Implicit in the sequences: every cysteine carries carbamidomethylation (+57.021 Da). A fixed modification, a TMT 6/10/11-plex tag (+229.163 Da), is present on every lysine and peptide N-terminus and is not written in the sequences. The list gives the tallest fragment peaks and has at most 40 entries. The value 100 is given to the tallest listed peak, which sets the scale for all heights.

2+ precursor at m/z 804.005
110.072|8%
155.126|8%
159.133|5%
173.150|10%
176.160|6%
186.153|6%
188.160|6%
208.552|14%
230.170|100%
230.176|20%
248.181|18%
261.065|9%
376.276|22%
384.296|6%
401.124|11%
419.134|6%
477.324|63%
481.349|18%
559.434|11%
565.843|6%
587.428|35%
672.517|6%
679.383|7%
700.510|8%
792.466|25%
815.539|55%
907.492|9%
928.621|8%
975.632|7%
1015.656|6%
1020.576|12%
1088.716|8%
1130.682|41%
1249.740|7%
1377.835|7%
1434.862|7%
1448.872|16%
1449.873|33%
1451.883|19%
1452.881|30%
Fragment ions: cleaved tag = 230.170, y1 = 376.276, y2 = 477.324, a1 = 559.434, b6(2+) = 565.843, b1 = 587.428, a2 = 672.517, y4 = 679.383, b2 = 700.510, y5 = 792.466, b3 = 815.539, y6 = 907.492, b4 = 928.621, b5 = 1015.656, y7 = 1020.576, b6 = 1130.682
Peptide matches:
1. KLDLSDTK | firm
Theoretical neutral mass: 1605.9910 Da
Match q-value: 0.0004
Measured neutral mass: 1605.995 Da

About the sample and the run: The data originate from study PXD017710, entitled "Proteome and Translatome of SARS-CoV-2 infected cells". In terms of species, the sample is from Homo sapiens. The sample: run type: fraction series; material: cells; fraction: 5. The peptides come from proteins digested with trypsin. Instrument: Q Exactive HF; fragmentation: HCD.